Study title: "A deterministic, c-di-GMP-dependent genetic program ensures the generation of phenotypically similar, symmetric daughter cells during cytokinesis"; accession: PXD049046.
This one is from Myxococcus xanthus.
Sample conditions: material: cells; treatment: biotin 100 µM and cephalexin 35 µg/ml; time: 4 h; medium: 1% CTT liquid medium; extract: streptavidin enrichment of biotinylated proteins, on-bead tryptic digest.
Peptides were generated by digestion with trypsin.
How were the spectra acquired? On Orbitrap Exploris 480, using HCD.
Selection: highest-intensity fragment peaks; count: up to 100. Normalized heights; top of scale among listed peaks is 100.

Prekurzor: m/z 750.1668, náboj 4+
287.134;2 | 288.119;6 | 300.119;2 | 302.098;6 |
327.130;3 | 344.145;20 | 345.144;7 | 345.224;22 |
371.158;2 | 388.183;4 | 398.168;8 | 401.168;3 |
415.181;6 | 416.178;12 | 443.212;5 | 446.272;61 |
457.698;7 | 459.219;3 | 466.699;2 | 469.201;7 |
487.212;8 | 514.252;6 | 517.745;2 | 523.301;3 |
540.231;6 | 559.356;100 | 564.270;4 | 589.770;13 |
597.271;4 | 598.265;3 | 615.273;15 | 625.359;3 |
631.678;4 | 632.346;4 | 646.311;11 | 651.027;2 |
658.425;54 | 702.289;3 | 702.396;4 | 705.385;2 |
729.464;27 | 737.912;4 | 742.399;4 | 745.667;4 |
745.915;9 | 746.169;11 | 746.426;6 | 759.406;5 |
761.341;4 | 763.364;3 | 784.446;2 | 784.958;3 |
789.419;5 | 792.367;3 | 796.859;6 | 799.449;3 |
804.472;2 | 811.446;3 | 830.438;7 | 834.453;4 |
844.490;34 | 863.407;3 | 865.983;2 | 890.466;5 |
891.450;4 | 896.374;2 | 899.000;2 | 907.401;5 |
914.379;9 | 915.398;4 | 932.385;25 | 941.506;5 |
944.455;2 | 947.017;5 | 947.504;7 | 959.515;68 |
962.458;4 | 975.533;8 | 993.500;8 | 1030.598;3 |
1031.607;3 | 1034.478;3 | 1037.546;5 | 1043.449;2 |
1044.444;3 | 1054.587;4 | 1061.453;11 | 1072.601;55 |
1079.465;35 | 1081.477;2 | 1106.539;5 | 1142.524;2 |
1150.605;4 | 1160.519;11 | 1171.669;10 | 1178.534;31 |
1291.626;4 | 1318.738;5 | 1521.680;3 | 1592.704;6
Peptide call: QPVTKPAVQVGPQALAYVIFTSGSTGRPK
Estimated confidence: fairly high, 90%
Modifications: none
Elemental formula: C136H221N37O39
Theoretical neutral mass: 2996.6447 Da
Precursor mass error: -2.2 ppm
Matched intensity: 11%
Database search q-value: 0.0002
Neutral mass: 2996.638 Da
Assigned peaks: 625.359 = y12++; 631.678 = y18+++; 702.396 = y7; 705.385 = b7-NH3; 742.399 = y14++; 745.667 = parent-H2O++++; 745.915 = parent-NH3++++; 746.169 = parent-NH3++++ isotope; 746.426 = parent-NH3++++ 2nd isotope; 759.406 = y22+++; 784.446 = b16-H2O++; 784.958 = b16-NH3++; 789.419 = y8; 804.472 = b8-NH3; 834.453 = y16++; 865.983 = b17-H2O++; 890.466 = y9; 947.017 = y18++; 975.533 = y19++; 1030.598 = b10-H2O; 1031.607 = b10-NH3; 1037.546 = y10; 1054.587 = b20++; 1150.605 = y11
Likely interfering peptide: SEAGAAQSTEFVLDDAVITLGR (3+, m/z 750.71): 288.119 = b3; 345.224 = y3; 416.178 = b5; 446.272 = y4; 487.212 = b6; 559.356 = y5; 615.273 = b7; 658.425 = y6; 729.464 = y7; 844.490 = y8; 959.515 = y9; 1072.601 = y10; 1079.465 = b11; 1171.669 = y11; 1178.534 = b12; 1318.738 = y12; 1592.704 = b16